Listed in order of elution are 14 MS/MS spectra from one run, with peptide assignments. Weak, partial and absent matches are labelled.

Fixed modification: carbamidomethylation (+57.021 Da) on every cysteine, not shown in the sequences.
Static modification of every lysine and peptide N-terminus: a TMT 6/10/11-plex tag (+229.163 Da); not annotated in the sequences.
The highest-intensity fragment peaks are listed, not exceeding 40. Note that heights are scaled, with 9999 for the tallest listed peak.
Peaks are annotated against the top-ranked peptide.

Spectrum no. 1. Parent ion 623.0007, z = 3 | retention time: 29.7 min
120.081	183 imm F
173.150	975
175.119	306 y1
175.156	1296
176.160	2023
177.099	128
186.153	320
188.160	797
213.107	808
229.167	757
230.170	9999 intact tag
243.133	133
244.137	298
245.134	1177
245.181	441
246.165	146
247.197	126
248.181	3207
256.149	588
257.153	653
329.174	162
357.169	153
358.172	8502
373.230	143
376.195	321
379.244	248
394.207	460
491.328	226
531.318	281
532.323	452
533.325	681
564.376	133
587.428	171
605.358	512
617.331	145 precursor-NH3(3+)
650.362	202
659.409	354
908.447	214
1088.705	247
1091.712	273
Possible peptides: {"MIVLADHHDRQFR": "uncertain"}

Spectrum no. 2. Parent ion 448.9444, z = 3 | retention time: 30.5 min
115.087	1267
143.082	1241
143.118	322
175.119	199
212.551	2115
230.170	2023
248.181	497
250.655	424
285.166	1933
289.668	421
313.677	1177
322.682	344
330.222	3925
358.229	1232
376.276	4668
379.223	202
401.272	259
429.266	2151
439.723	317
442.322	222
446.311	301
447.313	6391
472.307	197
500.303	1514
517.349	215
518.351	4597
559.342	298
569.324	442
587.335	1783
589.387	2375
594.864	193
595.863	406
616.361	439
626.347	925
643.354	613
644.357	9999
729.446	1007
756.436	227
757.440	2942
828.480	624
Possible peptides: unknown
Part of the spectrum fits: QAASGLAAAK, charge 3, m/z 449.28; its peaks: y1 376.276, b2 429.266, y2 447.313, b3 500.303, y3 518.351, b4 587.335, y4 589.387, b5 644.357, b6 757.440, b7 828.480

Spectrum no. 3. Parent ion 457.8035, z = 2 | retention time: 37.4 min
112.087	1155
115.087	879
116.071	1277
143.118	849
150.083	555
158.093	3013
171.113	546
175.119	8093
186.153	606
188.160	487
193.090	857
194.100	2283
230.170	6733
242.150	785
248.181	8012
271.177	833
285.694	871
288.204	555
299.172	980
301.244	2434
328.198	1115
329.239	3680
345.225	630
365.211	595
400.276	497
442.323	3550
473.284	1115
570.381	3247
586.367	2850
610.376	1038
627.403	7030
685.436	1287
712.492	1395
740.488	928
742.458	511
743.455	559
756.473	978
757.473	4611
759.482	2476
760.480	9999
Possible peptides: no confident match

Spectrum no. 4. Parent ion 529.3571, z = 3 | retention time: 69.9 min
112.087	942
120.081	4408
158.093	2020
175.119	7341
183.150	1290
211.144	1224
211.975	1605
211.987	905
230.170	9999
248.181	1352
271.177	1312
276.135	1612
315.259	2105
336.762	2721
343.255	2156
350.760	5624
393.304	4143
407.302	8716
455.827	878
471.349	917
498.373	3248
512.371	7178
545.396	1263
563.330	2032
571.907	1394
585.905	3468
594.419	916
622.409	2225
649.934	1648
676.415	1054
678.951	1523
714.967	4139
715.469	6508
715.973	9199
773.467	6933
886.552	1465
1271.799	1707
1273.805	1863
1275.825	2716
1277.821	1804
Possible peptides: unknown

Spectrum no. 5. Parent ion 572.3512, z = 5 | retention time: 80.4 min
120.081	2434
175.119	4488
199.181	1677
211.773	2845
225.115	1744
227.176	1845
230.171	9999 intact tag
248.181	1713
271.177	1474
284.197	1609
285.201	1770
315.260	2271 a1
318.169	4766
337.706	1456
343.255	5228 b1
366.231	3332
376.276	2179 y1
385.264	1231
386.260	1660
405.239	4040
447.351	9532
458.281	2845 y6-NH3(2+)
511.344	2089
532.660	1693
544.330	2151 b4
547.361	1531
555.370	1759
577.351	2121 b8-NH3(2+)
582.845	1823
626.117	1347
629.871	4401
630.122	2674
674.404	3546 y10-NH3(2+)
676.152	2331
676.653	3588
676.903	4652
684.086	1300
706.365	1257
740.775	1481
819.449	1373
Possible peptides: {"LSGGKPTAPLLLYVGRLSAEK": "uncertain"}

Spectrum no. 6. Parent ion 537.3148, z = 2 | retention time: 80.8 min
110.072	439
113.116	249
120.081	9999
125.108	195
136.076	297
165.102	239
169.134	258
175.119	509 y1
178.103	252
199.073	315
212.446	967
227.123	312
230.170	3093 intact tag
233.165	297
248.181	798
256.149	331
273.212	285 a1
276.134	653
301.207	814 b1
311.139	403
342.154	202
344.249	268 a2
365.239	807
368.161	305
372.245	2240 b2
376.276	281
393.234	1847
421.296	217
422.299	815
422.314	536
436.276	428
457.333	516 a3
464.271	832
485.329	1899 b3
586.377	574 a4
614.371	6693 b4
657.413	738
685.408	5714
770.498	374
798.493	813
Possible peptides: {"AALERER": "favoured"}

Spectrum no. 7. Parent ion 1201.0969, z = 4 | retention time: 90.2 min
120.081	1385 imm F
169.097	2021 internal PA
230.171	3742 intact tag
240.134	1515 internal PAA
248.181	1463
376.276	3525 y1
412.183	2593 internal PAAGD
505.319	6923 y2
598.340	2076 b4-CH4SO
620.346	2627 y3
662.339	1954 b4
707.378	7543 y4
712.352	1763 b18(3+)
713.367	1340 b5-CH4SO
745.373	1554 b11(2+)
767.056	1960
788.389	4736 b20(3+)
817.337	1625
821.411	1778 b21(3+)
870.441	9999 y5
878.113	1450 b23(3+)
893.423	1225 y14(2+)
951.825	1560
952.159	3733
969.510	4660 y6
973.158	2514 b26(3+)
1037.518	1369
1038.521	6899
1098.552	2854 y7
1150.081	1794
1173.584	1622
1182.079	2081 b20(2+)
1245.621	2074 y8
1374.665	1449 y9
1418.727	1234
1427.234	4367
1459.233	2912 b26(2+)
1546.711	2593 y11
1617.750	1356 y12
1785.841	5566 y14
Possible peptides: {"AM(+15.99)VDDRGDRVEAATPSFAVEVLGLGDVPAAGDEFEVYSDEK": "probable"}

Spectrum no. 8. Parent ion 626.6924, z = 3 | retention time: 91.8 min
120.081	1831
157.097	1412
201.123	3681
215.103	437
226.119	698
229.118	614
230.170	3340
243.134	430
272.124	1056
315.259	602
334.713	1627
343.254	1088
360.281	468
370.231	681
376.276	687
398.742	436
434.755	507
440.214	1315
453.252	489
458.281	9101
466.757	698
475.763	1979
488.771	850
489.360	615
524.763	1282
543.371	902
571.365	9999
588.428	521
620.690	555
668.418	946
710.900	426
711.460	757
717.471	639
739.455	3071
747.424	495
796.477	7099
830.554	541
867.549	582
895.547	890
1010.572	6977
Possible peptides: unknown

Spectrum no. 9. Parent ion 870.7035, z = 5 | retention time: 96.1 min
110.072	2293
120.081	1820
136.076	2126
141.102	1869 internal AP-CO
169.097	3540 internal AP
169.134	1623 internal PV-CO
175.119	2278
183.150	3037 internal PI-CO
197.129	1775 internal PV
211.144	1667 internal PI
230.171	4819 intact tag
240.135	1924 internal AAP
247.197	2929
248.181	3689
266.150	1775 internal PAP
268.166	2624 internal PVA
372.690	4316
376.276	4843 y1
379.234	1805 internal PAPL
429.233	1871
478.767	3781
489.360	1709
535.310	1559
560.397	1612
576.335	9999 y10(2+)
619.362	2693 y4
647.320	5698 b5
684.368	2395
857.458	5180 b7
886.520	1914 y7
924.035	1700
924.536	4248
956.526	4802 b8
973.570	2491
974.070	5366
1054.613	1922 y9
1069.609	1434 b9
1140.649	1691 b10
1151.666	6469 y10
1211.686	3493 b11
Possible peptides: {"GSTGDPIVIAAPTTPVAVAPVPAPLPAPTPAAAPPAGPLGGEK": "probable"}

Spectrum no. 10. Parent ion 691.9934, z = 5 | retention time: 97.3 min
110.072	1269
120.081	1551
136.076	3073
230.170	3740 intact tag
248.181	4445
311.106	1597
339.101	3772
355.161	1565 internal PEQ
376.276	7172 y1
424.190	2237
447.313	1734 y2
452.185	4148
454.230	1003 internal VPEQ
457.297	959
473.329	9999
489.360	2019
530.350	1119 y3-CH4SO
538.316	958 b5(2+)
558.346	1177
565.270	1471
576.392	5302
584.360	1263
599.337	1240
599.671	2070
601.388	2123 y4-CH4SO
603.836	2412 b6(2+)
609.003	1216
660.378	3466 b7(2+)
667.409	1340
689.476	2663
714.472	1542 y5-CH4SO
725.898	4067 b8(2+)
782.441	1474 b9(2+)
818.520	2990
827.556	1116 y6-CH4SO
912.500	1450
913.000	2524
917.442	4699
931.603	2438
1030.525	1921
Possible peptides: {"MEDKLMLMIPGPTPVPEQVLLAM(+15.99)AK": "probable"}

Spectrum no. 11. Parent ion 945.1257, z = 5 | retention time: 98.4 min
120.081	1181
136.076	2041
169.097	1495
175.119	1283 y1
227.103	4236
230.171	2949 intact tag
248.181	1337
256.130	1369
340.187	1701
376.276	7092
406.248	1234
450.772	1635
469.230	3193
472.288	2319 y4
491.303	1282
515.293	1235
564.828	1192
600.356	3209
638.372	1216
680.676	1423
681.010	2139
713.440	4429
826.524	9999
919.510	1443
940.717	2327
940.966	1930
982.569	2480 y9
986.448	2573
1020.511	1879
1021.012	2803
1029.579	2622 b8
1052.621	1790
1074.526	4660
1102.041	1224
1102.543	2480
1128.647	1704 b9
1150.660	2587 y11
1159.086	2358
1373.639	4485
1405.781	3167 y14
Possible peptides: {"QSILSAAEVLQQAAVASDRTPESGPAVLPSIPASPAPSNVIPLSR": "outside chance", "IRNTPM(+15.99)PLAYSVHLKQLMLIYCFTMPLQLVGSLGWR": "outside chance", "IRNTPMPLAYSVHLKQLM(+15.99)LIYCFTMPLQLVGSLGWR": "outside chance", "IRNTPMPLAYSVHLKQLMLIYCFTM(+15.99)PLQLVGSLGWR": "outside chance"}

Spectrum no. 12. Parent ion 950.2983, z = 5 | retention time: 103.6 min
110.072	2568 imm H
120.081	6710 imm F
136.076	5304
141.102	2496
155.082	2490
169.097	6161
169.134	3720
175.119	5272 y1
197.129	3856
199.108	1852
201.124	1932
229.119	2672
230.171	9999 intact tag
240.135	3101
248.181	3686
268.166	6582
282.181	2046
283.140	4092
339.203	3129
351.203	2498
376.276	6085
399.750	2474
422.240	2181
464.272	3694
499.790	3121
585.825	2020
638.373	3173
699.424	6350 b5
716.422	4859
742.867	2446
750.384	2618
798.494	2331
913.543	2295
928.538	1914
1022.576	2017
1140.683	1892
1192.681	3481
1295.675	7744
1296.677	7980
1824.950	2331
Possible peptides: {"LPTGTGDCCLPKLLHWAGVAGLTPLSIAEFWWGPPLSDR": "uncertain", "QWGSPTPGHPENFETPGVEVTTGPLGQGIANAVGLALAEAHLAAR": "outside chance"}
The evidence is split between these peptides.

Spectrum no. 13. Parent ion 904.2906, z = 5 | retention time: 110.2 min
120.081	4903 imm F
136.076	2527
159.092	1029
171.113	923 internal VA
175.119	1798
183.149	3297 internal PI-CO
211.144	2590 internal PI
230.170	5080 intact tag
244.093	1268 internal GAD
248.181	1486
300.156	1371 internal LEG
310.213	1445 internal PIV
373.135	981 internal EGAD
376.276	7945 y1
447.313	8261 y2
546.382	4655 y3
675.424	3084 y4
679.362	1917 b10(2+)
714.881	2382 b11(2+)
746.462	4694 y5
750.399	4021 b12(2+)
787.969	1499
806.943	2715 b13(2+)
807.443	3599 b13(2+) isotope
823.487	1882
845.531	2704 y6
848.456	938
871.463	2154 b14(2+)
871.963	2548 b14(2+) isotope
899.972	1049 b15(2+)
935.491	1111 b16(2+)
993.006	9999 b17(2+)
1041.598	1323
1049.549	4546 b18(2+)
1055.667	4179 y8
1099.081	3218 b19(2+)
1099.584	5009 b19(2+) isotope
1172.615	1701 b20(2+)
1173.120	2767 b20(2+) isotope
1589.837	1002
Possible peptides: {"AAEESREELIAALEGADLVFITAGM(+15.99)GGGTGTGAAPIVAEVAK": "probable"}

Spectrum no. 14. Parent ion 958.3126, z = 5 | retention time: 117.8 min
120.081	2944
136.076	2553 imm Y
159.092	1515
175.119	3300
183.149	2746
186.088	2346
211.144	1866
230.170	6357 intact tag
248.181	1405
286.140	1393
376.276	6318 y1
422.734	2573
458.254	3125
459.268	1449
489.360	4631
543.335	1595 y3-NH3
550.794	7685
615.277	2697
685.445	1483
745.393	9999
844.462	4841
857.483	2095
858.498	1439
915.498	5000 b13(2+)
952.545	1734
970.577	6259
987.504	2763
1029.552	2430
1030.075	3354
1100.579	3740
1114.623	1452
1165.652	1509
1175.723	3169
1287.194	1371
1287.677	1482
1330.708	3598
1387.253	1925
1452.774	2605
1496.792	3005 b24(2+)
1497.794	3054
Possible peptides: {"RYVPSQTTYIYDINGELIAALHDEANRETVPLNQISPK": "uncertain", "AEISDVANAILDGTDAVMLSNETAVGKFPIEAVSTMATIAHR": "outside chance"}
The evidence is split between these peptides.

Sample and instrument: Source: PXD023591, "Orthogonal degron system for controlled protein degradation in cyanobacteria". Taxonomy: Synechococcus elongatus PCC 7942 = FACHB-805. Acetone precipitation, TFE-assisted reduction/alkylation, trypsin/LysC digestion, C18 StageTip cleanup, TMT labelling and pooling; nanoLC C18 125-min gradient on Q Exactive HF-X, top-15 HCD DDA. The sample: strain: PCC 7942; method: TMT labelling, nanoLC-MS/MS Q Exactive HF-X, HCD DDA; mixed conditions: uninduced, 2 h induced, 4 h induced degron system (3 replicates each). Enzyme used for proteolysis: trypsin.